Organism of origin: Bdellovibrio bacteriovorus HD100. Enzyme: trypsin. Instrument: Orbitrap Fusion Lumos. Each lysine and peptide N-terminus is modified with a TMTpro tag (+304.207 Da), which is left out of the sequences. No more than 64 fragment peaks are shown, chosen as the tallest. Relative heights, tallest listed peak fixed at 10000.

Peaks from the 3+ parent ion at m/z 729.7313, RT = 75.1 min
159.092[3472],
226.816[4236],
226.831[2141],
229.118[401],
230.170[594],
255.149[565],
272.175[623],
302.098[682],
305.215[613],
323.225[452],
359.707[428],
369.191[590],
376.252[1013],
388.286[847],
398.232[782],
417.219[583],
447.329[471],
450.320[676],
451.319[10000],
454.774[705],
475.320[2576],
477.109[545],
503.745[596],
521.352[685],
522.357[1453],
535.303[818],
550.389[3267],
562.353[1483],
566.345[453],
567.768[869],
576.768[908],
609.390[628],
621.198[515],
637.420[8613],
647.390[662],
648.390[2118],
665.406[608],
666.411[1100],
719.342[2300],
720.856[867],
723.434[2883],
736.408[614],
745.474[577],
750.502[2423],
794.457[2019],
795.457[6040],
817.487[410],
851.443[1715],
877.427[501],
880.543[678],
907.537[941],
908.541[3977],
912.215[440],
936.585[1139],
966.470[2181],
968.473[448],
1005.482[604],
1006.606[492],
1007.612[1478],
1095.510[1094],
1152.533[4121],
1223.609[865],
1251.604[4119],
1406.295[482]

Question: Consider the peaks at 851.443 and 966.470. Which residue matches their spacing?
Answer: gap=115.027; residue=aspartate (D); residue mass=115.027

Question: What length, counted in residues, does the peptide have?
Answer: 15 residues long.

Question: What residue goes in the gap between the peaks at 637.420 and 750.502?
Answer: Delta = 113.082; match: leucine or isoleucine (L/I) (residue mass 113.084).

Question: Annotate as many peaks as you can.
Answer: y1 451.319; y2 550.389; y3 637.420; y4 750.502; y5 936.585; b1 376.252; b2 475.320; b3 562.353; b6 851.443; b7 966.470; b8 1095.510; b9 1152.533; b10 1251.604; a2 447.329; a10 1223.609; internal DEG 302.098; imm. W 159.092; cleaved tag 305.215

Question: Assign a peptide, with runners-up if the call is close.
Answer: AVSSSDDEGVWLSVK, 99%
Looks chimeric with: TELFLVEGDSAGGSAK (3+), giving y2 522.357; b2 535.303; y3 609.390; b3 648.390; y4 666.411; y5 723.434; b4 795.457; b5 908.541; b6 1007.612